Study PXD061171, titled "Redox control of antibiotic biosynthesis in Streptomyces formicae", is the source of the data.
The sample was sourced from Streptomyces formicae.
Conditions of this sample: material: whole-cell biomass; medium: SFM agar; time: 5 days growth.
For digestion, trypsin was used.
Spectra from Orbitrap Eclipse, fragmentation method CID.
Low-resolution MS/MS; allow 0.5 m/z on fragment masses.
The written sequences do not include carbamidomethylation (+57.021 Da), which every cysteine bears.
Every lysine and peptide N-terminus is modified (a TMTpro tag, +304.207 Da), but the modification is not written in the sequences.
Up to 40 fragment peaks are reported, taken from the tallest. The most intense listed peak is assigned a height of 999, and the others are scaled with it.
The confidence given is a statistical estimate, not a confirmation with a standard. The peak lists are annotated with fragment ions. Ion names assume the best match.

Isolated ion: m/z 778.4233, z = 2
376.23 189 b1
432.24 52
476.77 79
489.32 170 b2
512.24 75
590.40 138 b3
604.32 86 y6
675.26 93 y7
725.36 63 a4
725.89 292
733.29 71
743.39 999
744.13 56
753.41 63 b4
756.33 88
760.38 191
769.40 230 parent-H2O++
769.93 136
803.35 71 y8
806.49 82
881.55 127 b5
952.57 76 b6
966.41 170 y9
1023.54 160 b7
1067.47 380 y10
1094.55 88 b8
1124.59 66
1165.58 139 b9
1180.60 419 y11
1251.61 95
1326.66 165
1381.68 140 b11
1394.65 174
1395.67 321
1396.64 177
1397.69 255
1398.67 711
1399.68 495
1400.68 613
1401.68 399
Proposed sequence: ALTYQAAAASER
Chance of being right: 99%
Formula: C61[13C]7H111N17[15N]2O22 | Error: -0.4 ppm | Cleavages seen: 10 of 11 | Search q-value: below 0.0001 | Organism: Streptomyces formicae